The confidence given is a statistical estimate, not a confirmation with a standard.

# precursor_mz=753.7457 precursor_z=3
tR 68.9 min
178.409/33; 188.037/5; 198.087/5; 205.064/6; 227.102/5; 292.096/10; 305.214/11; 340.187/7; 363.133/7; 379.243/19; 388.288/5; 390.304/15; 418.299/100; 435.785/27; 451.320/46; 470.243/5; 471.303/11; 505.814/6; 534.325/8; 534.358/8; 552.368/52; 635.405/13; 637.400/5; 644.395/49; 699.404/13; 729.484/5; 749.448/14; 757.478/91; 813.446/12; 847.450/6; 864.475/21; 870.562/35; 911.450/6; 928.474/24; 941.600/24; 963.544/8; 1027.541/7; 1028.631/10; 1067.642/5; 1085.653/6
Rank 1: [TMTpro]-IPELLASGM[Oxidation]VDNM[Oxidation]TK[TMTpro] - confident
Calculated monoisotopic mass: 2258.2147 Da
Matched intensity: 82%
Cleavages seen: 13 of 14
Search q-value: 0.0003
Protein: Leukocyte elastase inhibitor (SERPINB1, P30740)
Location: 144-158
Species: Homo sapiens
Observed mass: 2258.215 Da
Annotation:
205.06: GM[Oxidation] internal
227.10: PE internal
292.10: SGM[Oxidation] internal
305.21: cleaved tag
340.19: PEL internal
363.13: NM[Oxidation]T internal
390.30: a1
418.30: b1
451.32: y1
534.36: y2-H2O
552.37: y2
635.41: y3-CH4SO
644.40: b3
699.40: y3
729.48: a4
749.45: y4-CH4SO
757.48: b4
813.45: y4
864.48: y5-CH4SO
870.56: b5
911.45: y5-NH3
928.47: y5
941.60: b6
963.54: y6-CH4SO
1027.54: y6
1028.63: b7
1067.64: b8-H2O
1085.65: b8

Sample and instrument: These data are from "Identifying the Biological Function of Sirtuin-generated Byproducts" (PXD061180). Sample: Homo sapiens. Sample conditions: strain: HCT116; material: cell lysate; extract: soluble fraction after 48-58 °C heat gradient; multiplexed treatments: water control, O-acetyl-ADP-ribose, ADP-ribose, nicotinamide, NAD, AMP (1 mM each). Enzymatic digestion was performed using trypsin. These are HCD spectra acquired on Orbitrap Fusion Lumos.